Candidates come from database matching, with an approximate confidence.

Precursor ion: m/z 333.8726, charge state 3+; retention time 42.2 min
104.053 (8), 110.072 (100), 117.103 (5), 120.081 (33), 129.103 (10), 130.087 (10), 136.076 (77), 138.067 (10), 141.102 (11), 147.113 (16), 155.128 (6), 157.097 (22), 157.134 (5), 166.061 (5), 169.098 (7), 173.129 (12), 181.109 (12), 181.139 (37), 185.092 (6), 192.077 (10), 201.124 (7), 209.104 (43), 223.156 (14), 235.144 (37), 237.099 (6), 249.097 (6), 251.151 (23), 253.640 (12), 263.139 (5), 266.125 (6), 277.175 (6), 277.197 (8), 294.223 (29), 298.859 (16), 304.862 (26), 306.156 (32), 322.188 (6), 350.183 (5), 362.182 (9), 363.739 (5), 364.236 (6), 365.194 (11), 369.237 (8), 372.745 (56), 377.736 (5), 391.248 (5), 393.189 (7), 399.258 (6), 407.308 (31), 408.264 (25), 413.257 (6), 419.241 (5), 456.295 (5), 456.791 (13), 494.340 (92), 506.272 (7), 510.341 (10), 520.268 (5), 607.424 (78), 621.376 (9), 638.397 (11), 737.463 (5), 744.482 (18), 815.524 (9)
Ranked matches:
  SPAHLSLIR[Label:13C(6)], probability 0.99
Mods: a heavy SILAC label on R9
Chemical formula: C38[13C]6H76N14O12
Monoisotopic mass: 998.5968 Da
Precursor mass error: -0.9 ppm
Explained intensity: 68%
Protein match: Signal recognition particle subunit SRP72 (SRP72, O76094)
Taxon: Homo sapiens
Order taken from the database: none
Ions assigned: 181.139 is y1 | 294.223 is y2 | 407.308 is y3 | 494.340 is y4 | 607.424 is y5 | 744.482 is y6 | 372.745 is y6++ | 815.524 is y7 | 408.264 is y7++ | 456.791 is y8++ | 304.862 is y8+++ | 185.092 is b2 | 393.189 is b4 | 506.272 is b5 | 253.640 is b5++ | 277.197 is y2-NH3 | 363.739 is y6-H2O++ | 364.236 is y6-NH3++ | 399.258 is y7-H2O++ | 157.097 is a2 | 365.194 is a4 | 141.102 is int(PA-CO) | 169.098 is int(PA) | 173.129 is int(LS-CO) | 181.109 is int(AH-CO) | 201.124 is int(LS) | 209.104 is int(AH) | 223.156 is int(HL-CO) | 251.151 is int(HL) | 306.156 is int(PAH) | 322.188 is int(AHL) | 419.241 is int(PAHL) | 110.072 is immonium H

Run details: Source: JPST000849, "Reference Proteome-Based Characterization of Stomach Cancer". Source organism: Homo sapiens. Recorded for this sample: strain: SNU-1; material: cells; health: stomach cancer; fraction: fraction 7. The protease here was trypsin. Fragment spectra were generated by HCD and measured on Q Exactive.